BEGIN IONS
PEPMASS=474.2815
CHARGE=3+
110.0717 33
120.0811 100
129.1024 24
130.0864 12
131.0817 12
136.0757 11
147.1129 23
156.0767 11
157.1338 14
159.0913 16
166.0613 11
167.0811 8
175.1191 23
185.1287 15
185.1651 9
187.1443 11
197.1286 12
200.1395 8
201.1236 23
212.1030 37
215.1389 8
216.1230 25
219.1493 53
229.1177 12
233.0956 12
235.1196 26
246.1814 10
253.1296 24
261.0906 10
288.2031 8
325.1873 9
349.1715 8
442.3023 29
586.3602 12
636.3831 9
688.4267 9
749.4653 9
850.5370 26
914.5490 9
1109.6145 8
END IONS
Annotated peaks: 110.0717 = H immonium; 120.0811 = F immonium; 129.1024 = y1-H2O+; 130.0864 = y1-NH3+; 147.1129 = y1+; 219.1493 = a2+; 246.1814 = y2+; 325.1873 = internal PNL; 442.3023 = y4+; 636.3831 = y6+; 749.4653 = y7+
Hits:
  FVPNLTLGHPVVK 90%
PTMs: none; Chemical formula: C68H109N17O16; Matched intensity: 43%; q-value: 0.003; Observed mass: 1419.823 Da; Cleavage: one end was not made by the enzyme; Order taken from the database: F1-T6, G8-H9, P10-V11

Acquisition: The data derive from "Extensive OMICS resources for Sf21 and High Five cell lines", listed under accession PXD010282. Species listed for the study: Spodoptera frugiperda and Trichoplusia ni. Experimental condition: strain: Sf21; material: cells; extract: tryptic peptides, high pH reversed-phase prefractionated; method: MaxQuant Andromeda peak list, HCD FTMS. Digestion was done with trypsin. Multiply charged fragments may be listed at their singly charged m/z, since the data were charge-deconvoluted.